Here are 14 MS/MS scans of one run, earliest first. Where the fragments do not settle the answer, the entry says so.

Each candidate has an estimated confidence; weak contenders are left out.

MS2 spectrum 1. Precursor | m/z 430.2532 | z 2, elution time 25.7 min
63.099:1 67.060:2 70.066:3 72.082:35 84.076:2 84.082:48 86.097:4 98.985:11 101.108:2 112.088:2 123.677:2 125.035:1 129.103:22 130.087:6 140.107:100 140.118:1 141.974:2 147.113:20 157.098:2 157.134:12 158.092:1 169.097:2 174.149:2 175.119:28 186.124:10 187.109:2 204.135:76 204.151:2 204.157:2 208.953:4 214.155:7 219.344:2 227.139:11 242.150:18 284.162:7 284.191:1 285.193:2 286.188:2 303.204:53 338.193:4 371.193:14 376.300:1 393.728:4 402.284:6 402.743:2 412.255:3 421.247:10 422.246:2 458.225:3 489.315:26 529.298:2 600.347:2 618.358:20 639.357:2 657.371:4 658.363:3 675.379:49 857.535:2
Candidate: QLESKVR (very low, 35%) or anything else (moderate, 65%)
Fragment ions: 72.082 (imm V); 84.082 (imm K-NH3); 86.097 (imm L/I); 101.108 (imm K); 112.088 (imm R-NH3); 158.092 (y1-NH3+); 175.119 (y1+); 214.155 (a2+); 242.150 (b2+); 371.193 (b3+); 402.284 (y3+); 421.247 (precursor-H2O++); 458.225 (b4+); 489.315 (y4+); 600.347 (y5-H2O+); 618.358 (y5+)

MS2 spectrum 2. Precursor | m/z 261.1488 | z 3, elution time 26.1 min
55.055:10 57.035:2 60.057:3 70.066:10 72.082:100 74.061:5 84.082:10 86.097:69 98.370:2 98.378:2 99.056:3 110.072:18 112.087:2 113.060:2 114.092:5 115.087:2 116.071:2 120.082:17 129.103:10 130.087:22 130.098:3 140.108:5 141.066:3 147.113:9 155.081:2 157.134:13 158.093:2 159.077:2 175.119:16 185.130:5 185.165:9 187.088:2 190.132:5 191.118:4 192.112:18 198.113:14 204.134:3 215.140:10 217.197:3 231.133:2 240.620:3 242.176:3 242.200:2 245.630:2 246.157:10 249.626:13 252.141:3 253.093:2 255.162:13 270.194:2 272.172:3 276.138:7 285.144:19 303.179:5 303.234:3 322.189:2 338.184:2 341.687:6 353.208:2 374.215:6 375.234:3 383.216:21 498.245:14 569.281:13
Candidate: VLADHAR (very high, 99%)
Explained intensity: 62%
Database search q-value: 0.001
Fragment ions: 72.082 (imm V); 86.097 (imm L/I); 110.072 (imm H); 112.087 (imm R-NH3); 157.134 (int(LA-CO)); 158.093 (y1-NH3+); 175.119 (y1+); 185.130 (int(LA)); 185.165 (a2+); 192.112 (y3++); 240.620 (y4-H2O++); 246.157 (y2+); 249.626 (y4++); 253.093 (int(DH)); 276.138 (y5-H2O++); 285.144 (y5++); 341.687 (y6++); 383.216 (y3+); 498.245 (y4+); 569.281 (y5+)

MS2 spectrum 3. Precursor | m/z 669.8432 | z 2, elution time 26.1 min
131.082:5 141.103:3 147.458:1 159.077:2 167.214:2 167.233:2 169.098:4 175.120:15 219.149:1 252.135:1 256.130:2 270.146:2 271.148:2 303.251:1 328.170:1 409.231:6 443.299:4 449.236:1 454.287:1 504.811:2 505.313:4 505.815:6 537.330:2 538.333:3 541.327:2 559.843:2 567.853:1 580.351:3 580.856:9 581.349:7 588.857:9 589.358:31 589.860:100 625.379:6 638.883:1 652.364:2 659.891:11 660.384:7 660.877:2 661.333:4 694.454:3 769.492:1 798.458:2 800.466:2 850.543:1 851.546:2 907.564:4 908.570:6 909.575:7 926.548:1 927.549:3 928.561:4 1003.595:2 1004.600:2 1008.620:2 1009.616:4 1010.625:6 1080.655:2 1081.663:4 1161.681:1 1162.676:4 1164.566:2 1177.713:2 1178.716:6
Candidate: VFTTNNGRHHR (low, 60%) or anything else (low, 40%)
Fragment ions: 175.120 (y1+); 219.149 (a2+); 449.236 (b4+); 661.333 (precursor-NH3++); 1164.566 (b10+)

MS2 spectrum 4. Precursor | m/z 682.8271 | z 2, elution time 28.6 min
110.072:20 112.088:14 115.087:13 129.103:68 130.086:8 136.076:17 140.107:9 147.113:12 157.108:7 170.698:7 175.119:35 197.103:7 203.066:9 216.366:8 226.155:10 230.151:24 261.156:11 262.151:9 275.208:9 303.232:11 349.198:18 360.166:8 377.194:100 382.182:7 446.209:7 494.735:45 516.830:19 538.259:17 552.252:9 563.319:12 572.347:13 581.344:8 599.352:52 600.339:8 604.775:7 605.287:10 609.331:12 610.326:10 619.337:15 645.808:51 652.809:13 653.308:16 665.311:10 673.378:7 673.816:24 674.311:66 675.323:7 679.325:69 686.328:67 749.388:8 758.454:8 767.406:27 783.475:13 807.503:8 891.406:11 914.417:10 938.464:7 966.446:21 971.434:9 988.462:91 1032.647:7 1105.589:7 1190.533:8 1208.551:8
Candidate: unassigned

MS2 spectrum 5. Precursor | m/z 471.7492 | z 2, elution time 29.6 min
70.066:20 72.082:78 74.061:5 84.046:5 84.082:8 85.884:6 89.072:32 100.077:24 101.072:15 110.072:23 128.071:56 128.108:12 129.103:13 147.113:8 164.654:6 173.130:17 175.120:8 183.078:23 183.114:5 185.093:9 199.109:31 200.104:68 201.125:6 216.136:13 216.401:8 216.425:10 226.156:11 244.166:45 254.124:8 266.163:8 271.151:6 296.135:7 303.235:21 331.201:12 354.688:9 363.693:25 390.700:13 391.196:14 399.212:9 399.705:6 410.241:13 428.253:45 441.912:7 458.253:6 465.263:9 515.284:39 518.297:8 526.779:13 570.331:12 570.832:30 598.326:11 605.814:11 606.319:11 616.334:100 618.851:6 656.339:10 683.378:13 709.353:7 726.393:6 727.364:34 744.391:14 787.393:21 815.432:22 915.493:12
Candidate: not identified

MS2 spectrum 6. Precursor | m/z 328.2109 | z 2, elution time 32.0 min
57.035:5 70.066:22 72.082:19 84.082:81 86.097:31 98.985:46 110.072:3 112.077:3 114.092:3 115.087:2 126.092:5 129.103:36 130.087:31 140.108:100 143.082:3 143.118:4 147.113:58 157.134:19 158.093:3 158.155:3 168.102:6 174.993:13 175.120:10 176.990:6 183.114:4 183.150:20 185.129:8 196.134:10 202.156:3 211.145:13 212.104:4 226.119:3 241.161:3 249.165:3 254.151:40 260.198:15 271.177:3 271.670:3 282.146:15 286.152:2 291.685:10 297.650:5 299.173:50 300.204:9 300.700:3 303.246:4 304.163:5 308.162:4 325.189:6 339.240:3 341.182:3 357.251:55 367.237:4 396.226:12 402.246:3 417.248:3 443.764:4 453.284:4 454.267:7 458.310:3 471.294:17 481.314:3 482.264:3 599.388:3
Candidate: unknown

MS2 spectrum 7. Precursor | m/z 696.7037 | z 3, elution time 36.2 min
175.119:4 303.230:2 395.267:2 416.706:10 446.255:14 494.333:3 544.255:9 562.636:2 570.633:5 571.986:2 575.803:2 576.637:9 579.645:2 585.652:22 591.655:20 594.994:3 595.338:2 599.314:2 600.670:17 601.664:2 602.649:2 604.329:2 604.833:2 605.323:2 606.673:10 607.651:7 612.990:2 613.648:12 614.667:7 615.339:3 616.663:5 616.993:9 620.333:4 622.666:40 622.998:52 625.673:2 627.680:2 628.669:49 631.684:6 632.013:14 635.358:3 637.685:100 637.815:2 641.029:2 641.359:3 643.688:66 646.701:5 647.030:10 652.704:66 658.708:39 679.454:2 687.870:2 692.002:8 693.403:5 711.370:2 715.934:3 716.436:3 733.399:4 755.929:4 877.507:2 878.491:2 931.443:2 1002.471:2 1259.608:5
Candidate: no peptide assigned

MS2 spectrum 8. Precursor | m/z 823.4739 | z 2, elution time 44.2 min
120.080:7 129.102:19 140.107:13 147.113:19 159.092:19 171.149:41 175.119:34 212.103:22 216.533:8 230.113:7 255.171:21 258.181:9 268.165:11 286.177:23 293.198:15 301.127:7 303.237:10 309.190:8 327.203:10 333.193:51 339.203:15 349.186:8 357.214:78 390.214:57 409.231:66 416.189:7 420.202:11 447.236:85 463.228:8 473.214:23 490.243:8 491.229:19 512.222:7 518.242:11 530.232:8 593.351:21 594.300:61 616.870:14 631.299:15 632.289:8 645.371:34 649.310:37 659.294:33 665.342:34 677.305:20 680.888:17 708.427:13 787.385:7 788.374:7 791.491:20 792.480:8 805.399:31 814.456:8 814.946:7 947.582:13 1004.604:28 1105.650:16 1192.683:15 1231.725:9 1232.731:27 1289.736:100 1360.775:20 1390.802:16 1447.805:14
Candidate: unknown

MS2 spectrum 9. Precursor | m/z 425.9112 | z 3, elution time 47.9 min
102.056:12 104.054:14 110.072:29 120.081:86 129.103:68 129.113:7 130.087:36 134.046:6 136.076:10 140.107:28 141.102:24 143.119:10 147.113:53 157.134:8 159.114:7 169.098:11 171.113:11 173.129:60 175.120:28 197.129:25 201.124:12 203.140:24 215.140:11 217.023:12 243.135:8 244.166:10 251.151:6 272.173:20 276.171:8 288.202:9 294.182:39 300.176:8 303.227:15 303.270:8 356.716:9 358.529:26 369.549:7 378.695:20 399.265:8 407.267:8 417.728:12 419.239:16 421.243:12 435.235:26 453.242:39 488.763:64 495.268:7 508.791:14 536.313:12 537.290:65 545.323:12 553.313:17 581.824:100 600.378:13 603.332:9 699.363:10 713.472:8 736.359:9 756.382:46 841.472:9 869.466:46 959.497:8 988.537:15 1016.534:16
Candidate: IGHRYIEIFK (high, 95%)
Explained intensity: 42%
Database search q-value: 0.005
Fragment ions: 102.056 (imm E); 110.072 (imm H); 120.081 (imm F); 129.103 (y1-H2O+); 129.113 (imm R); 130.087 (y1-NH3+); 136.076 (imm Y); 143.119 (a2+); 147.113 (y1+); 171.113 (b2+); 276.171 (y2-H2O+); 294.182 (y2+); 407.267 (y3+); 435.235 (b7++); 536.313 (y4+); 553.313 (y8++); 581.824 (y9++); 841.472 (a7+); 869.466 (b7+)

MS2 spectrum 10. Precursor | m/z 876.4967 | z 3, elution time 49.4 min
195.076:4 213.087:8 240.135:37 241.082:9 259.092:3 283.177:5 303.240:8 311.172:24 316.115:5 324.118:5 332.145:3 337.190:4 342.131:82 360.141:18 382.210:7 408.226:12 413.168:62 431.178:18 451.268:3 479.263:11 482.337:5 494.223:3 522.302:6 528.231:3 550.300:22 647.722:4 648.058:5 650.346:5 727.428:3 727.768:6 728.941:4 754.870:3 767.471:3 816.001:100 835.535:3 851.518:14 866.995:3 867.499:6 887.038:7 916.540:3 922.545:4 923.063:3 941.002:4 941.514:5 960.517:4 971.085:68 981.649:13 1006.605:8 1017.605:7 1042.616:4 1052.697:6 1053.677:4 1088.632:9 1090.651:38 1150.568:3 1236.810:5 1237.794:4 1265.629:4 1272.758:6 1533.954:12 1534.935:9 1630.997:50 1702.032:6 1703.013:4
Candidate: none found

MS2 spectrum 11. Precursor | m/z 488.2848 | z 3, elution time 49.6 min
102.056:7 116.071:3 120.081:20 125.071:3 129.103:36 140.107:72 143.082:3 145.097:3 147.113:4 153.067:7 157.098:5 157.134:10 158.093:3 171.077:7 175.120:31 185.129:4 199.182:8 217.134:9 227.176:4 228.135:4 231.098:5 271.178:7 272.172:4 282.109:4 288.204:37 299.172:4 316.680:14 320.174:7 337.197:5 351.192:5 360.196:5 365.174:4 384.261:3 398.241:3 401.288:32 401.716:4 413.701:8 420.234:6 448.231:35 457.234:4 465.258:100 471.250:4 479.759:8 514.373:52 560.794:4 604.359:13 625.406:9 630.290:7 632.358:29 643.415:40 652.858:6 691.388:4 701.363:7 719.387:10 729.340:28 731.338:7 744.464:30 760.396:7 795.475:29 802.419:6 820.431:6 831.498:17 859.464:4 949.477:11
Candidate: unidentified

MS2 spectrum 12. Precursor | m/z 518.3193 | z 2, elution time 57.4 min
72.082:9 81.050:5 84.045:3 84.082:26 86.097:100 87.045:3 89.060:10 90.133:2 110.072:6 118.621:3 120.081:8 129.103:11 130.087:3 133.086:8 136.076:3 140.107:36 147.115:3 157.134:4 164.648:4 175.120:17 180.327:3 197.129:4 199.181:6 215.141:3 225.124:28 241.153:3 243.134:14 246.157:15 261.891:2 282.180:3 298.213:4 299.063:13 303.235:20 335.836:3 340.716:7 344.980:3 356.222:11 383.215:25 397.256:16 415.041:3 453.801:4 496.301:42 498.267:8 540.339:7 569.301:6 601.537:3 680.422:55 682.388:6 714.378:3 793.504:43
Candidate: no reliable match

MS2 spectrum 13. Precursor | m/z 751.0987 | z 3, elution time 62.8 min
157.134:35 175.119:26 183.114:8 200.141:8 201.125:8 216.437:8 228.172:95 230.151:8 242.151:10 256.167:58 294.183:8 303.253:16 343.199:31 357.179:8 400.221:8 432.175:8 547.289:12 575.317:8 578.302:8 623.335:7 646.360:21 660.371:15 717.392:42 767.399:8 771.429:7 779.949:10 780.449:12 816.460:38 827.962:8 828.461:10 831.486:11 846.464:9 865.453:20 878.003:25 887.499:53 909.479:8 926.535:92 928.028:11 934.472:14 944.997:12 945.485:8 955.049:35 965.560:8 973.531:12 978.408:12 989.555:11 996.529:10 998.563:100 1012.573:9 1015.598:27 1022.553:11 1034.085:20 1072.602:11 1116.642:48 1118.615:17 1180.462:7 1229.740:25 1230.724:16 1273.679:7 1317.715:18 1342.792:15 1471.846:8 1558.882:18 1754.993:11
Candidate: unassigned

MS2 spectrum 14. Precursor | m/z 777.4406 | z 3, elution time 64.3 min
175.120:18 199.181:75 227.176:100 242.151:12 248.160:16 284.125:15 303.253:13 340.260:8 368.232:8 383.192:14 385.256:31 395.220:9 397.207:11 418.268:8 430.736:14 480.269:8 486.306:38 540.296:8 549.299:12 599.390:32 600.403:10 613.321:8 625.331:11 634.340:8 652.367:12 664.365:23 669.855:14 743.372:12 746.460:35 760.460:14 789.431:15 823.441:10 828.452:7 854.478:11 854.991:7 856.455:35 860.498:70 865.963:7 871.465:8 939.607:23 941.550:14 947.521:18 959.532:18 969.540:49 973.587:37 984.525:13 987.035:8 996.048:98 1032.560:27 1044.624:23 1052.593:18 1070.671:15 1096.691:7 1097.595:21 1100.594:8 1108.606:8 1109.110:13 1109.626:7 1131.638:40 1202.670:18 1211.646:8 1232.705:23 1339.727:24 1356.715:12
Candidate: unassigned

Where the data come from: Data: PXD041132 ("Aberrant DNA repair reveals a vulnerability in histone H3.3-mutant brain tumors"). The sample analysed here came from Homo sapiens. Experimental condition: strain: U2OS; material: cells (histone gel bands from total extract). Proteolytic enzyme: trypsin. The fragmentation method was HCD, and the measurements were made on Q Exactive HF.